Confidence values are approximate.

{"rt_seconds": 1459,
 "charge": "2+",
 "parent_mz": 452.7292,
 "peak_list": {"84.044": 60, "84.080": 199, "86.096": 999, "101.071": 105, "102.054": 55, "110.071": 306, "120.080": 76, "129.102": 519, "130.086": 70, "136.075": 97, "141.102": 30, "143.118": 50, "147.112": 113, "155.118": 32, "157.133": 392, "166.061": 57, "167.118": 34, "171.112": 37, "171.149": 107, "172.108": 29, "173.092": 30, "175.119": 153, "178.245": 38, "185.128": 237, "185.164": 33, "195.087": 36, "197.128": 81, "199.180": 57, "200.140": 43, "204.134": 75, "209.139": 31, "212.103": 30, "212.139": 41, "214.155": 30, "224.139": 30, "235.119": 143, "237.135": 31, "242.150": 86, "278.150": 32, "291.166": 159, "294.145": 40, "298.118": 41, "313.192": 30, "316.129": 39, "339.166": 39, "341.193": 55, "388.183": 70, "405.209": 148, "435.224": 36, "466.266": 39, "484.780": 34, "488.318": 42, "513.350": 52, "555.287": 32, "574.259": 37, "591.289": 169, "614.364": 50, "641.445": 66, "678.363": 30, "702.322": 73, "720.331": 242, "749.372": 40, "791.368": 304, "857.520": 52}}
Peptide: LAEWNSGK
Estimated confidence: 99%
Mods: none | Molecular formula: C40H61N11O13 | Calculated monoisotopic mass: 903.4450 Da | Precursor mass error: -1.3 ppm | Bonds covered: 7 of 7 | Neutral mass: 903.444 Da | Order taken from the database: none
Labelled peaks: 147.112 [y1] | 204.134 [y2] | 291.166 [y3] | 405.209 [y4] | 591.289 [y5] | 720.331 [y6] | 791.368 [y7] | 185.128 [b2] | 129.102 [y1-H2O] | 130.086 [y1-NH3] | 388.183 [y4-NH3] | 574.259 [y5-NH3] | 702.322 [y6-H2O] | 167.118 [b2-H2O] | 157.133 [a2] | 298.118 [int(EW-H2O)] | 316.129 [int(EW)] | 84.044 [immonium E-H2O] | 84.080 [immonium K-NH3] | 86.096 [immonium L/I] | 102.054 [immonium E]

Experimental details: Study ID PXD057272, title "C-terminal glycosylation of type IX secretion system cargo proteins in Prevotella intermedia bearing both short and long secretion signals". The sample was prepared from Prevotella intermedia ATCC 25611 = DSM 20706. Conditions of this sample: strain: ATCC 25611; medium: brain-heart infusion and tryptic soy broth with hemin, vitamin K and cysteine; time: 24 h growth. Proteolysis was carried out with trypsin. For these measurements the instrument was Orbitrap Fusion Lumos.